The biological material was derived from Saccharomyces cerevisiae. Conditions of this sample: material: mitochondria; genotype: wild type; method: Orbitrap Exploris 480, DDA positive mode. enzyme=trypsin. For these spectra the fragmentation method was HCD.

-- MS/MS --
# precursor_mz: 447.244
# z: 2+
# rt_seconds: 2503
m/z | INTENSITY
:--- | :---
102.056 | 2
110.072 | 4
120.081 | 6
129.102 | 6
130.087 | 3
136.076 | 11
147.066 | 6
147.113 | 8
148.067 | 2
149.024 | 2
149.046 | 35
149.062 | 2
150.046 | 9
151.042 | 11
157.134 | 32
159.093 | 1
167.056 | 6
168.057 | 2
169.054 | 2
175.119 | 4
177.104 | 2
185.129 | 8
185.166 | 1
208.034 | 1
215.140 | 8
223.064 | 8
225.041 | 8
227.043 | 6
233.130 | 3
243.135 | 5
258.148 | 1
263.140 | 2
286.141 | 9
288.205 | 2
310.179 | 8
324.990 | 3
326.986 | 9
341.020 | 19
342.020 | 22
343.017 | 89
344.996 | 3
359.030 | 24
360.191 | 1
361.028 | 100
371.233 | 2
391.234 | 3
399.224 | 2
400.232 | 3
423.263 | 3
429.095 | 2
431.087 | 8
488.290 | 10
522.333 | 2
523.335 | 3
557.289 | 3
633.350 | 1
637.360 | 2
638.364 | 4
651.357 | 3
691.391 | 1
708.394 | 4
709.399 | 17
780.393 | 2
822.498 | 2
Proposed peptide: LEYPPFK, probability 90%
Modified residues: none
Chemical formula: C45H64N8O11
Monoisotopic mass: 892.4695 Da
Explained intensity: 12%
Bond coverage: 5 of 6
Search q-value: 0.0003
Protein match: Ubiquinone biosynthesis monooxygenase COQ6, mitochondrial (COQ6, P53318)
Location: 231-237
Annotation: imm(E) at 102.056, imm(F) at 120.081, y1-H2O at 129.102, y1-NH3 at 130.087, imm(Y) at 136.076, y1 at 147.113, a2 at 215.140, b2 at 243.135, y3 at 391.234, y4 at 488.290, y5 at 651.357, y6 at 780.393